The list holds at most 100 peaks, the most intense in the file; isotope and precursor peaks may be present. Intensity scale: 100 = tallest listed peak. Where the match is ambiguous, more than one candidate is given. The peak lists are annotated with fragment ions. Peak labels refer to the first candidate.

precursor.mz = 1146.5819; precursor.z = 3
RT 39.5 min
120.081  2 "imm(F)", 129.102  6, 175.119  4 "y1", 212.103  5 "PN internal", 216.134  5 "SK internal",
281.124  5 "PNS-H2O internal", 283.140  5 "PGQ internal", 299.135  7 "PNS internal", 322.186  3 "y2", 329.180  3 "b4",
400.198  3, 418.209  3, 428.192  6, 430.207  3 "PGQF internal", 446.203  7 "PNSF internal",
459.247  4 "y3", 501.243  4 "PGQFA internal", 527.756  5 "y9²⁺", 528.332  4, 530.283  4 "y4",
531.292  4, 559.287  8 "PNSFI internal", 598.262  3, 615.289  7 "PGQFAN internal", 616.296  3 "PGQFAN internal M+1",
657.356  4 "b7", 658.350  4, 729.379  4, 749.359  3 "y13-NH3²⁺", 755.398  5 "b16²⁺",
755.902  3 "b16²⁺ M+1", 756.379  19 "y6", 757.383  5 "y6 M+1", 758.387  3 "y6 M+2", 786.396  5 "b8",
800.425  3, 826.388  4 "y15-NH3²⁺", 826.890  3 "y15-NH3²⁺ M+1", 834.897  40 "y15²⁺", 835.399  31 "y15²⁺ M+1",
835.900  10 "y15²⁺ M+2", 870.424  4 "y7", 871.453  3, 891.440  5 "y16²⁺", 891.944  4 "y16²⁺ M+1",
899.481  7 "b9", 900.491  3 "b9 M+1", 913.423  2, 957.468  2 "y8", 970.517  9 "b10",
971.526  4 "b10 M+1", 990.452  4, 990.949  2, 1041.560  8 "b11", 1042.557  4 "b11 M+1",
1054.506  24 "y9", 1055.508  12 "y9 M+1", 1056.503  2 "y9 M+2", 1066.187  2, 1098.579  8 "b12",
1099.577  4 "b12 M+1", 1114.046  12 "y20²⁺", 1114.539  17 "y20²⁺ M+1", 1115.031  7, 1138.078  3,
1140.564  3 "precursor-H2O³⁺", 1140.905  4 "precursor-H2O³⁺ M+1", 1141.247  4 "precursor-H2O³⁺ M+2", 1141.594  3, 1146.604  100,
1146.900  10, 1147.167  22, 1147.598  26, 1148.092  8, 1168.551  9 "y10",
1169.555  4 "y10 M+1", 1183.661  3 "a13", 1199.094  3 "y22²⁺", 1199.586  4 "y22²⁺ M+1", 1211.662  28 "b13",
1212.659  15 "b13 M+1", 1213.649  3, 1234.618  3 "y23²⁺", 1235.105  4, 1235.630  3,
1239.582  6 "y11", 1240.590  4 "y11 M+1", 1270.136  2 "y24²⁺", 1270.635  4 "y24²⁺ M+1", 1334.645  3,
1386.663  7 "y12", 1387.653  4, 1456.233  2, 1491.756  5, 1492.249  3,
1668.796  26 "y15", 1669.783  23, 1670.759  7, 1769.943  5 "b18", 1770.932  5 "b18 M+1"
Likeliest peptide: GAISKAEELAAGLPNSFIPGQFANPSNPEAHFR [99%]
Mods: none
Chemical formula: C154H233N43O47
Monoisotopic mass: 3436.7164 Da
Precursor mass error: +2.2 ppm
Cleavages seen: 22 of 32
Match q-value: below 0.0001
From protein: Cysteine synthase (Amuc_2014, B2UP53)
Residues: 126-158
Organism: Akkermansia muciniphila
Residues the ladder does not order: G1-S4, K5-E7, P14-S16, P19-Q21, P28-E29

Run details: This sample is of Akkermansia muciniphila ATCC BAA-835 origin. Conditions of this sample: strain: MucT (ATCC BAA-835); material: cells; medium: basal medium; treatment: vehicle control; time: 21 h. Digestion of the proteins employed trypsin. Measured on Orbitrap Exploris 480 (HCD).